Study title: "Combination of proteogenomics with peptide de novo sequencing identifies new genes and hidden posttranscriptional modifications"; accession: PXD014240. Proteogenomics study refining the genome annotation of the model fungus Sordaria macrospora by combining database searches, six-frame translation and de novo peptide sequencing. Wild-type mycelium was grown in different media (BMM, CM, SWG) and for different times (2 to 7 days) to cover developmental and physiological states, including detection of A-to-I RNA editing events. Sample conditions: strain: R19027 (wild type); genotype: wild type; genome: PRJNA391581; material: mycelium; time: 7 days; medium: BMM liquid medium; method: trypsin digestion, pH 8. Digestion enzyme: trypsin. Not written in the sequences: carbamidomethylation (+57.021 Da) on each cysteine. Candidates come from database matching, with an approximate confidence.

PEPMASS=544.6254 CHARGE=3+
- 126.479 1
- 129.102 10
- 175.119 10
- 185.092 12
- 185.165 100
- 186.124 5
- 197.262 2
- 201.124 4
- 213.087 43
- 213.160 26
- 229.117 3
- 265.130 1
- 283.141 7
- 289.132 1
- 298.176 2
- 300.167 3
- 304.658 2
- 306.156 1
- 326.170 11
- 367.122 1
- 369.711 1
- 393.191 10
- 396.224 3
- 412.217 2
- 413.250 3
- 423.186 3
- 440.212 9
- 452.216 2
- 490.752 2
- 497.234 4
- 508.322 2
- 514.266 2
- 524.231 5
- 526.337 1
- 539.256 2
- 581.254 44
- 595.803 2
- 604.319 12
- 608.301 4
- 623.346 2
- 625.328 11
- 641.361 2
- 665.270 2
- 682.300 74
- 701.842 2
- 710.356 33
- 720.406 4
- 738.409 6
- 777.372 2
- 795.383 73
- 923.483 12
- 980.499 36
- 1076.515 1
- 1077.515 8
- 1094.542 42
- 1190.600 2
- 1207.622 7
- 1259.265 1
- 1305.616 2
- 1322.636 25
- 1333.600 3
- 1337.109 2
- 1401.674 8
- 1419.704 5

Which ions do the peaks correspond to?
y1+ +R = 175.119, y2+ +M = 306.156, y3+ +S = 393.191, y4+ +M = 524.231, y5+ +G = 581.254, y6+ +T = 682.300, y7+ +L = 795.383, y8+ +K = 923.483, y9+ +G = 980.499, y9++ = 490.752, y10+ +N = 1094.542, y11+ +L = 1207.622, y11++ = 604.319, y13+ +PD = 1419.704, y13++ = 710.356, b2+ +VI = 213.160, y2-NH3+ = 289.132, y6-NH3+ = 665.270, y7-H2O+ = 777.372, y10-NH3+ = 1077.515, y10-NH3++ = 539.256, y11-NH3+ = 1190.600, y11-NH3++ = 595.803, y12-NH3+ = 1305.616, y13-NH3++ = 701.842, a2+ = 185.165, internal PD-CO = 185.092, internal GK = 186.124, internal DL-CO = 201.124, internal PD = 213.087, internal DL = 229.117, internal NGK = 300.167, internal IPD = 326.170, internal LNGK = 413.250, internal PDLN = 440.212, internal PDLNG = 497.234, internal PDLNGK = 625.328

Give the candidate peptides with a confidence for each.
VIPDLNGKLTGMSMR (prob. 0.99)

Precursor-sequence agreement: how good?
Taking 544.6251 as the calculated m/z, the error equals +0.5 ppm.